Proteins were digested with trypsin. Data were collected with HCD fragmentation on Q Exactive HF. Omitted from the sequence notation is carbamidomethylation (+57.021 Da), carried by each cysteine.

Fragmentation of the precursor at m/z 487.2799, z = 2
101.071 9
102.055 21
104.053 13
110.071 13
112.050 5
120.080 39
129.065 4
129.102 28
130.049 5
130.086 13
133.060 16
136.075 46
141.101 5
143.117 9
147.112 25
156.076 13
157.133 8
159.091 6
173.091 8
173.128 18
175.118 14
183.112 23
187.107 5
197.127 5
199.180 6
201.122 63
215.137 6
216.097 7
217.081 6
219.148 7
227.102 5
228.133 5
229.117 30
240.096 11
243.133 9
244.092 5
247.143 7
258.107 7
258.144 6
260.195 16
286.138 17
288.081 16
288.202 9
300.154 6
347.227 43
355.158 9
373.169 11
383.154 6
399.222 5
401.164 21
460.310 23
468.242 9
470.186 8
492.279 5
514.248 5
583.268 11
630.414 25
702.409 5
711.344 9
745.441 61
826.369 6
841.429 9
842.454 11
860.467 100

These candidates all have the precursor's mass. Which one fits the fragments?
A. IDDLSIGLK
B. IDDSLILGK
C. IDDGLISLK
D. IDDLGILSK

Answer C: IDDGLISLK.

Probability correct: 99%
Ions assigned: y1-H2O at 129.10; y1-NH3 at 130.09; y1 at 147.11; a2 at 201.12; b2 at 229.12; y2 at 260.20; int. DGL at 286.14; int. DDG at 288.08; y3 at 347.23; a4 at 373.17; b4-H2O at 383.15; int. DGLI at 399.22; b4 at 401.16; y4 at 460.31; b5 at 514.25; y6 at 630.41; y7 at 745.44; y8-H2O at 842.45; y8 at 860.47